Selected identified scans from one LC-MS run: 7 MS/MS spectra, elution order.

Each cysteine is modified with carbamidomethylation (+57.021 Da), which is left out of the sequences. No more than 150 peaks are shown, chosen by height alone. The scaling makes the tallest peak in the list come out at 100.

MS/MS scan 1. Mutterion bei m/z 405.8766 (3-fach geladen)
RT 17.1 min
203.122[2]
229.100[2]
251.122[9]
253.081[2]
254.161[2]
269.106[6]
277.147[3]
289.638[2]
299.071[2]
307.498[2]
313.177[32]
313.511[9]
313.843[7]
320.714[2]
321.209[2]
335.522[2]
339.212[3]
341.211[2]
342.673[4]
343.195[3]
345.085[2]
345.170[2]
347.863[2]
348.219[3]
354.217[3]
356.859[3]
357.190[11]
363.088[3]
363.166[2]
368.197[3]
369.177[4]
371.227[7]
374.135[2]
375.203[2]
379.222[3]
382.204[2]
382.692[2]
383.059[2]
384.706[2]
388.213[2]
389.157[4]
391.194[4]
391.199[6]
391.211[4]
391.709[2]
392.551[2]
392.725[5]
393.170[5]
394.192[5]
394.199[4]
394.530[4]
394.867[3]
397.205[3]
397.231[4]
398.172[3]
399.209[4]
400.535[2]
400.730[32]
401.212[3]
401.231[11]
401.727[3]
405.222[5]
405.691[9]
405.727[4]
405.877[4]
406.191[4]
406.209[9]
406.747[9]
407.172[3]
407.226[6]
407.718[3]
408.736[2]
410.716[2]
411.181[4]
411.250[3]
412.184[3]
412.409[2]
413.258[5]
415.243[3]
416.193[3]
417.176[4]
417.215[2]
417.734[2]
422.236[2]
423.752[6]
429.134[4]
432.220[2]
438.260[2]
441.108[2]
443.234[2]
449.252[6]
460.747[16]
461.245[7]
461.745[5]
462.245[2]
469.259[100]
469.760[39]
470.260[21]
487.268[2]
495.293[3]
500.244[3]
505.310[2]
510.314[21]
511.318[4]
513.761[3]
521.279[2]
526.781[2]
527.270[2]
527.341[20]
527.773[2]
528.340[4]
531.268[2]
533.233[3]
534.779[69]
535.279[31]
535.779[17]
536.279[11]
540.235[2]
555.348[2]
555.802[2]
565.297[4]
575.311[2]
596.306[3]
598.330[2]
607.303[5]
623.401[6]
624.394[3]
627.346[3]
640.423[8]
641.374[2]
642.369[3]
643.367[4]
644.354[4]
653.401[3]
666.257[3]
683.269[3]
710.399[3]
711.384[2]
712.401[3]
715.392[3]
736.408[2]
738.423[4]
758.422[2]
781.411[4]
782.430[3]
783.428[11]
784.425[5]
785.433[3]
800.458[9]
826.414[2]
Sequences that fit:
  FMHCLPVRR (prob. 99%)
Assigned peaks:
251.12,a2
269.11,int(MH)
313.18,y7^3
313.51,y7^3 isotope
313.84,y7^3 2nd isotope
320.71,y5^2
400.73,y6^2
401.23,y6^2 isotope
405.88,precursor^3
411.18,int(HCL)
413.26,y3-NH3
429.13,int(MHC)
460.75,y7-NH3^2
461.25,y7-NH3^2 isotope
461.75,y7-NH3^2 2nd isotope
462.25,y7-NH3^2 3rd isotope
469.26,y7^2
469.76,y7^2 isotope
470.26,y7^2 2nd isotope
510.31,y4-NH3
511.32,y4-NH3 isotope
527.34,y4
528.34,y4 isotope
534.78,y8^2
535.28,y8^2 isotope
535.78,y8^2 2nd isotope
536.28,y8^2 3rd isotope
623.40,y5-NH3
640.42,y5
783.43,y6-NH3
784.43,y6-NH3 isotope
785.43,y6-NH3 2nd isotope
800.46,y6

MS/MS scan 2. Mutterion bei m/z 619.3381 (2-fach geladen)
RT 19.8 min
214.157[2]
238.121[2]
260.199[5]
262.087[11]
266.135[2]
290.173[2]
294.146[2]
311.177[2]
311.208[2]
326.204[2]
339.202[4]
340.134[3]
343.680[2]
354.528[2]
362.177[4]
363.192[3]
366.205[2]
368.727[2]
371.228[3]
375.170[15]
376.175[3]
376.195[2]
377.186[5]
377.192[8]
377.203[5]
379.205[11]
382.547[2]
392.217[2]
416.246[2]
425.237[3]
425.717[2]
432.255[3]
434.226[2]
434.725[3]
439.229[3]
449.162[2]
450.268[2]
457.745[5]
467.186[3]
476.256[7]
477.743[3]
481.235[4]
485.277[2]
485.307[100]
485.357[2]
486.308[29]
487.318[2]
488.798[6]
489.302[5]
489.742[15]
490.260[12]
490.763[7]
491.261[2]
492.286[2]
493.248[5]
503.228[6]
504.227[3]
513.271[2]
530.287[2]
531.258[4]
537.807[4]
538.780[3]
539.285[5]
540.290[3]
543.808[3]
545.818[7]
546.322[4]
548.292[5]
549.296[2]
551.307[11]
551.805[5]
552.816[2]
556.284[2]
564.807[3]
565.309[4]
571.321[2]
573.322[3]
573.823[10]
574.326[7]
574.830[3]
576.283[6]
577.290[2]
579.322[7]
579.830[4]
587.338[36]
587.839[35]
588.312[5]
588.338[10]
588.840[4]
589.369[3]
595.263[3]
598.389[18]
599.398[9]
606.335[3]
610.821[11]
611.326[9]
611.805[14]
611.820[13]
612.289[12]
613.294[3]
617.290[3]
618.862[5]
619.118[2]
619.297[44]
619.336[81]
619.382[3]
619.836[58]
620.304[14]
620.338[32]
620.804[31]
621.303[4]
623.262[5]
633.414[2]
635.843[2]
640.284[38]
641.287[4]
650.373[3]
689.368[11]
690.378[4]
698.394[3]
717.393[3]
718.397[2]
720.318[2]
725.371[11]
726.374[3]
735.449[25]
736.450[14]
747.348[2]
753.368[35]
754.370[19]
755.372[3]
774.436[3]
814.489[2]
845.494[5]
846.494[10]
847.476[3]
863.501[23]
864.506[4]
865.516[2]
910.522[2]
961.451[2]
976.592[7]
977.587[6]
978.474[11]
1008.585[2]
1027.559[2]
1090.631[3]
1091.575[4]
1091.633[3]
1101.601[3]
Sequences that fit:
  M[+15.9949]NLQHIPQIK (prob. 99%)
Assigned peaks:
260.20,y2
262.09,b2
339.20,int(IPQ)
371.23,y3-NH3
375.17,b3
376.18,b3 isotope
377.19,b6^2
379.21,int(LQH)
425.72,b7^2
432.26,y7^2
439.23,b4-CH4SO
476.26,int(QHIP)
481.24,b8-NH3^2
485.31,y4
486.31,y4 isotope
488.80,y8^2
489.30,y8^2 isotope
489.74,b8^2
493.25,int(NLQH)
503.23,b4
504.23,b4 isotope
545.82,y9^2
546.32,y9^2 isotope
576.28,b5-CH4SO
577.29,b5-CH4SO isotope
587.34,precursor-CH4SO^2
587.84,precursor-CH4SO^2 isotope
588.34,precursor-CH4SO^2 2nd isotope
588.84,precursor-CH4SO^2 3rd isotope
598.39,y5
599.40,y5 isotope
610.82,precursor-NH3^2
611.33,precursor-NH3^2 isotope
612.29,a5
613.29,a5 isotope
619.34,precursor^2
619.84,precursor^2 isotope
620.34,precursor^2 2nd isotope
623.26,b5-NH3
640.28,b5
641.29,b5 isotope
689.37,b6-CH4SO
725.37,a6
726.37,a6 isotope
735.45,y6
736.45,y6 isotope
753.37,b6
754.37,b6 isotope
755.37,b6 2nd isotope
846.49,y7-NH3
863.50,y7
864.51,y7 isotope
865.52,y7 2nd isotope
961.45,b8-NH3
976.59,y8
978.47,b8
1027.56,b9-CH4SO
1090.63,y9
1091.58,b9
1091.63,y9 isotope

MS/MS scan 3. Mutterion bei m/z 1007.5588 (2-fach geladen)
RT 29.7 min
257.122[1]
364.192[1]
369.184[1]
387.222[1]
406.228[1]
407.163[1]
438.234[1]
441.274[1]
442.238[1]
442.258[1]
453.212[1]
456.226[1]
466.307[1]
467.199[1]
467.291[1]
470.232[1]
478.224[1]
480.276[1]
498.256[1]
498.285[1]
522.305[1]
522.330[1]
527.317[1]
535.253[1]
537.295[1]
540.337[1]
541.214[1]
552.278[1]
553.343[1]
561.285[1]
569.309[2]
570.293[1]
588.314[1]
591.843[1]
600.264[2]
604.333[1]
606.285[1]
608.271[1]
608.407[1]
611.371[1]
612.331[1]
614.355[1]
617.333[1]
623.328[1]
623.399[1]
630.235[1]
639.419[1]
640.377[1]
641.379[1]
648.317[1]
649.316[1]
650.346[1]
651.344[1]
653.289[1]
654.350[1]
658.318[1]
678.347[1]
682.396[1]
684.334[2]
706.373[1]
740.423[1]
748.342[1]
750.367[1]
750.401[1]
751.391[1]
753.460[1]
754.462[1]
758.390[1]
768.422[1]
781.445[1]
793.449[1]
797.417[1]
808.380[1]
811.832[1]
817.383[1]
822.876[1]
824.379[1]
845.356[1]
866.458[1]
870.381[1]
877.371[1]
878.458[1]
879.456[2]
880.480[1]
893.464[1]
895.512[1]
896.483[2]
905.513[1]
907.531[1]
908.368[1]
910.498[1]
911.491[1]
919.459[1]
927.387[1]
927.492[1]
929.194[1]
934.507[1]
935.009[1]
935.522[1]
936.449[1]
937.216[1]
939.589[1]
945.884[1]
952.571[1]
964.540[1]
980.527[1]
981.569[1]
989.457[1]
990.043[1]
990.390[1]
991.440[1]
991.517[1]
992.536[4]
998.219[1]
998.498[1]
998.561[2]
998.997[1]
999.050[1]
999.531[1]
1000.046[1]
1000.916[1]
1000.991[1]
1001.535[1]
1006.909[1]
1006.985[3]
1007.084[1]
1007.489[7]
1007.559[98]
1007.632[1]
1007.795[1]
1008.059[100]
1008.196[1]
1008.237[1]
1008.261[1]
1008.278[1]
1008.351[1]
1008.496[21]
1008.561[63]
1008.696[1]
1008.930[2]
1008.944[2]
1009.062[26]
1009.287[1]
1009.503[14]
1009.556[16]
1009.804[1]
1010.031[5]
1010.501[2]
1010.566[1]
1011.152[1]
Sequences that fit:
  AKGGQVVLLTNTLASPSTEK (prob. 90%)
Assigned peaks:
442.24,b5
561.29,y5
591.84,b12^2
640.38,b7
641.38,b7 isotope
648.32,y6
649.32,y6 isotope
753.46,b8
754.46,b8 isotope
934.51,b19^2
935.01,b19^2 isotope
998.56,precursor-H2O^2
999.05,precursor-NH3^2
1007.56,precursor^2
1008.06,precursor^2 isotope

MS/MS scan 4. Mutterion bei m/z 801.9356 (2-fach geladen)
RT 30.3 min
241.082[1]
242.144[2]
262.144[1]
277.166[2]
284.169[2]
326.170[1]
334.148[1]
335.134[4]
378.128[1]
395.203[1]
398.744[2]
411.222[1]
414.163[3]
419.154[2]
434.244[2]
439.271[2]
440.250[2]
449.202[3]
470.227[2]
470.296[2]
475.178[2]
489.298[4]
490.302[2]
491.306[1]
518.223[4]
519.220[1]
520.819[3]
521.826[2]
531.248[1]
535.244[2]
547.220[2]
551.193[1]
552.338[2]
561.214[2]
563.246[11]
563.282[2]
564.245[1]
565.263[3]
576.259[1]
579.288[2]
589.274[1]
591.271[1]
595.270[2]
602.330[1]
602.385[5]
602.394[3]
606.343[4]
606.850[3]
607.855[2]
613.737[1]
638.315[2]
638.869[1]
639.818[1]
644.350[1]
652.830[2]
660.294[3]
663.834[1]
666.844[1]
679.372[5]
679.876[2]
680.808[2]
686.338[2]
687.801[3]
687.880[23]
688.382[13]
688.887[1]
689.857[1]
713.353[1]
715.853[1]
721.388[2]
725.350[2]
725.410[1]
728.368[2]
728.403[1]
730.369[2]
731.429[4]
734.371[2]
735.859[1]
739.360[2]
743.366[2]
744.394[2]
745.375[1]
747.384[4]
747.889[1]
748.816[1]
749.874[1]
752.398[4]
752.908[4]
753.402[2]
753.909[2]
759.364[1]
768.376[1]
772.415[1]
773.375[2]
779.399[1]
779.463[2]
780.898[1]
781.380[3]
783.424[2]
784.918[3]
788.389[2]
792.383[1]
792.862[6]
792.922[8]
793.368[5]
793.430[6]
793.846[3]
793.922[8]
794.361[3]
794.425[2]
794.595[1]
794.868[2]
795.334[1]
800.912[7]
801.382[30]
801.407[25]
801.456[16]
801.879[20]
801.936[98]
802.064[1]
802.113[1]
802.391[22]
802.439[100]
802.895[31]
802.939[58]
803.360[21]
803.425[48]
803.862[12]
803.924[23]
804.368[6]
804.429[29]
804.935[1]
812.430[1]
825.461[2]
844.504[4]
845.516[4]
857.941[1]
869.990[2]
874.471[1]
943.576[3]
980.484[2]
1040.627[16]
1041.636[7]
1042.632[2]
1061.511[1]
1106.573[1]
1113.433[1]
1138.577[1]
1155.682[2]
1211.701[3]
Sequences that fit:
  VEYGNPIIEVKVDK (prob. 99%)
Assigned peaks:
262.14,y2
335.13,int(YGN)
449.20,b4
470.30,int(IEVK)
489.30,y4
490.30,y4 isotope
520.82,y9^2
535.24,a5
552.34,int(PIIEV)
563.25,b5
564.25,b5 isotope
606.34,y11^2
606.85,y11^2 isotope
660.29,b6
679.37,y12-NH3^2
679.88,y12-NH3^2 isotope
687.88,y12^2
688.38,y12^2 isotope
688.89,y12^2 2nd isotope
752.40,y13^2
773.38,b7
792.92,precursor-H2O^2
793.43,precursor-H2O^2 isotope
801.94,precursor^2
943.58,y8
1040.63,y9
1041.64,y9 isotope
1042.63,y9 2nd isotope
1211.70,y11

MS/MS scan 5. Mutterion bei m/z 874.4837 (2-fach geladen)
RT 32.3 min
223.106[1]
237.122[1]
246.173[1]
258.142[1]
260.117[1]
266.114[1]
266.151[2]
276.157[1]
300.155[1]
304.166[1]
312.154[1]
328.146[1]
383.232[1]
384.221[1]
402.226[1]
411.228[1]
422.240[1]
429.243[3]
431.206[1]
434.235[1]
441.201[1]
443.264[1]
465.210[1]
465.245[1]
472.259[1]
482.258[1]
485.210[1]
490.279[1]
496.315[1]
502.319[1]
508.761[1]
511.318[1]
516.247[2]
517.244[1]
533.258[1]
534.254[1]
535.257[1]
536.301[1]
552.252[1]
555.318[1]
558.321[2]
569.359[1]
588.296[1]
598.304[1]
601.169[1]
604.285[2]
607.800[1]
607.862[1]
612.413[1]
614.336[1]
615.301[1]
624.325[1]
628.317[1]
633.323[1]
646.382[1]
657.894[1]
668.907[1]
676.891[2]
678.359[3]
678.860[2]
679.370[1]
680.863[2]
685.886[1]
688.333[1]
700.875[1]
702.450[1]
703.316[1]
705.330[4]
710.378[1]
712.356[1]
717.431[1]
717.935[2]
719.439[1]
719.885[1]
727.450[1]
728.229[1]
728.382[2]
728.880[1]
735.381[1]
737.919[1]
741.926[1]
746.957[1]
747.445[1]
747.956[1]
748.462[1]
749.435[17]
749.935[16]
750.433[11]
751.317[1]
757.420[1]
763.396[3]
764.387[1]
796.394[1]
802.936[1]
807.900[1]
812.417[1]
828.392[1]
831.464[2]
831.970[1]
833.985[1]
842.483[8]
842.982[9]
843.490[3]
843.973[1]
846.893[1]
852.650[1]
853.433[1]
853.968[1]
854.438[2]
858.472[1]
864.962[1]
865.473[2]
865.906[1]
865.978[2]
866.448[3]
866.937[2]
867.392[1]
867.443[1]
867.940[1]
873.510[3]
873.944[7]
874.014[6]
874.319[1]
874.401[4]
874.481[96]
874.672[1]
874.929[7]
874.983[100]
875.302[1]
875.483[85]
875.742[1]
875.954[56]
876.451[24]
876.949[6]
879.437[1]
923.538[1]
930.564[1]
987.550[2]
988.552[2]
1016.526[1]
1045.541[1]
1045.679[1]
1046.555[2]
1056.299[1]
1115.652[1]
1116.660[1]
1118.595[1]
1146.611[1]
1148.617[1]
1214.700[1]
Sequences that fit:
  SYPSVVKPM[+15.9949]LQLIEK (prob. 90%)
Assigned peaks:
223.11,a2
258.14,y2-H2O
276.16,y2
472.26,int(VKPM[+15.9949])
502.32,y4
511.32,int(PSVVK)
516.25,b5-H2O
534.25,b5
535.26,b5 isotope
558.32,y9^2
607.86,y10^2
615.30,b6-H2O
633.32,b6
749.44,y13^2
749.94,y13^2 isotope
750.43,y13^2 2nd isotope
842.48,precursor-CH4SO^2
842.98,precursor-CH4SO^2 isotope
843.49,precursor-CH4SO^2 2nd isotope
858.47,b8
865.47,precursor-H2O^2
865.98,precursor-NH3^2
874.48,precursor^2
874.98,precursor^2 isotope
875.48,precursor^2 2nd isotope
987.55,y8
988.55,y8 isotope
1115.65,y9
1116.66,y9 isotope
1118.60,b10
1214.70,y10

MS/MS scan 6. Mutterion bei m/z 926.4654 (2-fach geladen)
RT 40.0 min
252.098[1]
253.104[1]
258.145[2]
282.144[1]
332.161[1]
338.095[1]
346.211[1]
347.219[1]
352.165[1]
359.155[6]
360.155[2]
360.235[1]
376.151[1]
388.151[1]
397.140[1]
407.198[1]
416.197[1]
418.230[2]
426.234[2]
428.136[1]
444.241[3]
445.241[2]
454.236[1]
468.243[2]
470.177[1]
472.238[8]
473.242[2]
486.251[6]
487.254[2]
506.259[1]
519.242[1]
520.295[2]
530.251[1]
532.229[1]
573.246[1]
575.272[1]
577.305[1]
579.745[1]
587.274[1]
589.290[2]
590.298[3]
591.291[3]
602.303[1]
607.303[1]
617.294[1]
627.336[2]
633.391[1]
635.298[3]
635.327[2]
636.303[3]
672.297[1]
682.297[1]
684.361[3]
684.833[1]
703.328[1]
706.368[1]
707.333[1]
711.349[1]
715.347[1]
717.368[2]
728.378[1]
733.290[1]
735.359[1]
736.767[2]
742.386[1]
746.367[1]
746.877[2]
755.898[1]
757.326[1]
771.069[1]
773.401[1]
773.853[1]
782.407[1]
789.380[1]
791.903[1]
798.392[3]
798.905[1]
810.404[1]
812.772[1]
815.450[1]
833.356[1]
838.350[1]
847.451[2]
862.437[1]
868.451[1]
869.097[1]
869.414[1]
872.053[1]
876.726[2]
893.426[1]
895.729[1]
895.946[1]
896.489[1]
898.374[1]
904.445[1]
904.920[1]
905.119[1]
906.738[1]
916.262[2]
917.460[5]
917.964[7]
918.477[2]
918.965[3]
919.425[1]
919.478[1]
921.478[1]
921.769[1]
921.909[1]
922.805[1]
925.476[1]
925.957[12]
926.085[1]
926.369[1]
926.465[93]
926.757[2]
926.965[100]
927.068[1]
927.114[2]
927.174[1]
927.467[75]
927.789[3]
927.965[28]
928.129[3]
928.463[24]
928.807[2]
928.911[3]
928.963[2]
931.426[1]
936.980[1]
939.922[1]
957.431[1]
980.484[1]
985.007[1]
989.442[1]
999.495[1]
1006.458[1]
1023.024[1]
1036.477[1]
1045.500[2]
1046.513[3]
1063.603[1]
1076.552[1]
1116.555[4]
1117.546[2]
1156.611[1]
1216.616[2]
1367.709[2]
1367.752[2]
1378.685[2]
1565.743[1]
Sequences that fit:
  EKLDPYMQPLYDALR (prob. 90%)
Assigned peaks:
258.15,b2
468.24,b4-H2O
486.25,b4
487.25,b4 isotope
635.33,y10^2
746.37,b6
773.85,b13-H2O^2
789.38,y13-NH3^2
847.45,y7
917.46,precursor-H2O^2
917.96,precursor-NH3^2
926.47,precursor^2
926.97,precursor^2 isotope
1378.69,b11

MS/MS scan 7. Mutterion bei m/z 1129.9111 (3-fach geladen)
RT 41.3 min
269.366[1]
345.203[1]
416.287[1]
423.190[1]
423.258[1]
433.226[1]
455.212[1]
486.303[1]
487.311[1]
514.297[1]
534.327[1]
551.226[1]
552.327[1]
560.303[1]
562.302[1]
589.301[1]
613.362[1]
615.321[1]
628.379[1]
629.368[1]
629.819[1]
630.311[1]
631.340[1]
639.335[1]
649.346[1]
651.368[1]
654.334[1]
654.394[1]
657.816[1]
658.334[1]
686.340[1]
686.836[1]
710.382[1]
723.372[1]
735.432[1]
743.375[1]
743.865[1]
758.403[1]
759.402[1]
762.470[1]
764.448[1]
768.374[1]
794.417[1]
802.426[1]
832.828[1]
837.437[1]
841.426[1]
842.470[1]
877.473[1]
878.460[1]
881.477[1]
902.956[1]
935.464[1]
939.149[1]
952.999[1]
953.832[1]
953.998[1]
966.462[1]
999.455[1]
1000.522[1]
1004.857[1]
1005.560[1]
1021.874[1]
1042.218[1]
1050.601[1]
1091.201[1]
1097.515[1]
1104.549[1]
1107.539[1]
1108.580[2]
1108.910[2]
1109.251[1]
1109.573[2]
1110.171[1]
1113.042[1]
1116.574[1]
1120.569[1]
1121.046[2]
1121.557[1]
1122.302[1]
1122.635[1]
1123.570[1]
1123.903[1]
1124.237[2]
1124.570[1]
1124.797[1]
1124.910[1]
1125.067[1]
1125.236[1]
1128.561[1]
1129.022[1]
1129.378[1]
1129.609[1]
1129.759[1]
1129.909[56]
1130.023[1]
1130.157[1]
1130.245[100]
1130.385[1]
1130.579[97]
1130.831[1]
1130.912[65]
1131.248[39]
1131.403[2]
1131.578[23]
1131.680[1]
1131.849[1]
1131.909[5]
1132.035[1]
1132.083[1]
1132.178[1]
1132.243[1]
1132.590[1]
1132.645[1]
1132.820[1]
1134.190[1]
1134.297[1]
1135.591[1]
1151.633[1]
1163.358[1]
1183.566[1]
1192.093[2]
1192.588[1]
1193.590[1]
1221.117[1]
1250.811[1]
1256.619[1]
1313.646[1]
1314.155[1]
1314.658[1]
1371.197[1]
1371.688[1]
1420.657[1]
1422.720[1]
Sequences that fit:
  TYLSLALDKPANDISAMVIGGHGDTTM[+15.9949]IPLTR (prob. 90%)
Assigned peaks:
486.30,y4
560.30,b5-H2O
631.34,b6-H2O
649.35,b6
654.33,y13-CH4SO^2
657.82,y12^2
686.34,y13^2
686.84,y13^2 isotope
758.40,b14^2
837.44,b16^2
877.47,b8
902.96,b17^2
1000.52,b19-NH3^2
1005.56,b9
1108.58,precursor-CH4SO^3
1108.91,precursor-CH4SO^3 isotope
1109.25,precursor-CH4SO^3 2nd isotope
1120.57,y10
1124.24,precursor-NH3^3
1124.57,precursor-NH3^3 isotope
1129.91,precursor^3
1130.25,precursor^3 isotope
1130.58,precursor^3 2nd isotope
1130.91,precursor^3 3rd isotope
1183.57,y23-NH3^2
1192.09,y23^2
1192.59,y23^2 isotope
1313.65,y25^2
1314.16,y25^2 isotope
1314.66,y25^2 2nd isotope

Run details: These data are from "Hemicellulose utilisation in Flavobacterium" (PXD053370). The origin of the sample is Flavobacterium sp. F52. Digested with trypsin. The instrument used was Orbitrap Fusion.